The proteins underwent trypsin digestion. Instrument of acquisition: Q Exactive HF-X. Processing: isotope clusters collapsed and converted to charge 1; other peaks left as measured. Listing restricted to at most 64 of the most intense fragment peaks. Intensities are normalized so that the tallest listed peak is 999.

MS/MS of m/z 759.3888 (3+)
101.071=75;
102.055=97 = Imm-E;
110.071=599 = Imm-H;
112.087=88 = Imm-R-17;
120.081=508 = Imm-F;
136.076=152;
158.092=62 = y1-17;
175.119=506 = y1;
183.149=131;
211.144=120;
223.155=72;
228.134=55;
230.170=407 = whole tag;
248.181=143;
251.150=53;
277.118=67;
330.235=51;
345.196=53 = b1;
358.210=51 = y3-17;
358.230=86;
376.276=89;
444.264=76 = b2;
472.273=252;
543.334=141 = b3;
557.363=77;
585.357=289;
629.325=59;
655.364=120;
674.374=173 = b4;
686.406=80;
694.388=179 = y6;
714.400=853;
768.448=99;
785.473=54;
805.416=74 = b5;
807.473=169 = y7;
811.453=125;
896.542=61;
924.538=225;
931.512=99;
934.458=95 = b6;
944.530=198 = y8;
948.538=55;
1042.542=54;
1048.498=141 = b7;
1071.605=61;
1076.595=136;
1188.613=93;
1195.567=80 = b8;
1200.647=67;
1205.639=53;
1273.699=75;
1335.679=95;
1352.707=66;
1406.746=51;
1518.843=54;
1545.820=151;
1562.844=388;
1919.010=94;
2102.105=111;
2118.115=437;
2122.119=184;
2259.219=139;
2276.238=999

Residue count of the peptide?
A total of 17 residues.

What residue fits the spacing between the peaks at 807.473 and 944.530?
Gap 137.057: histidine (H), residue mass 137.059.

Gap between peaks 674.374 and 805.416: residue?
The gap comes to 131.042. The residue that fits is methionine (M), residue mass 131.040.

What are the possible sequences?
1. (+229.16)-DVVMMENFHHIFATLSR: 99%

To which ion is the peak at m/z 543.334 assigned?
Ion b3 is the peak at m/z 543.334: the first 3 residues (DVV), charge 1+.

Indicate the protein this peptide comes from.
Exocyst complex component 1 (EXOC1, Q9NV70), residues 726 to 742.

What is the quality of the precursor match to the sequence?
Referenced to the computed m/z of 759.3888, the error is 0.0 ppm.

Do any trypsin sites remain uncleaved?
No missed cleavages.